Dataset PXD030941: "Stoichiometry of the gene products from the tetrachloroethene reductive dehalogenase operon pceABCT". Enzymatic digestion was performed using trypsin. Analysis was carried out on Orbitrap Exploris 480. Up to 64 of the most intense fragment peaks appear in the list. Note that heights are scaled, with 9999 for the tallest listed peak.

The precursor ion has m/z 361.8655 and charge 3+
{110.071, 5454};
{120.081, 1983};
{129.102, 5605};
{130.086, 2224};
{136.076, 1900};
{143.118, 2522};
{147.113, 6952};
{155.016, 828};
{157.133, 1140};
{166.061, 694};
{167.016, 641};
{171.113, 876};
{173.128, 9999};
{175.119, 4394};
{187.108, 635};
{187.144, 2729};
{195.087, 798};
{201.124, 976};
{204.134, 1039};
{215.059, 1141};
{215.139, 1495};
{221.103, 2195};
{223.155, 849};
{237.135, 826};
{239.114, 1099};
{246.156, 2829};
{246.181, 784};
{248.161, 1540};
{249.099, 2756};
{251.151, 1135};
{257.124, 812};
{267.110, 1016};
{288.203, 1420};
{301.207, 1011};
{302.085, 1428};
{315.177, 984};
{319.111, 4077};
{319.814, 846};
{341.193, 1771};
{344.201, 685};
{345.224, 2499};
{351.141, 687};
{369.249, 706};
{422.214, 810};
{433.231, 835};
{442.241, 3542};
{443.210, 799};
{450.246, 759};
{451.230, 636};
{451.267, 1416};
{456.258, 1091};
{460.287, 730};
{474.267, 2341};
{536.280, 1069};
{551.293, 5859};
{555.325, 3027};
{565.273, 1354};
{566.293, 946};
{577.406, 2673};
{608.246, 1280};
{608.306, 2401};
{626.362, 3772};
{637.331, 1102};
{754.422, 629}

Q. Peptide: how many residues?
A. Length: 11 residues.

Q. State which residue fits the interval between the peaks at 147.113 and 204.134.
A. Measured gap 57.021 versus residue mass 57.021: a match to glycine (G).

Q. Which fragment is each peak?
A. 147.113 y1 +K, 204.134 y2 +G, 341.193 y3 +H, 442.241 y4 +T, 555.325 y5 +L, 626.362 y6 +A, 754.422 y8 +GA, 201.124 b2 +SI, 129.102 y1-H2O, 130.086 y1-NH3, 187.108 y2-NH3, 433.231 y9-H2O++, 173.128 a2, 110.071 Imm-H

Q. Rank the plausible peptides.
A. SIEGAALTHGK (0.99)

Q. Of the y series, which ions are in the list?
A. y1, y2, y3, y4, y5, y6 and y8.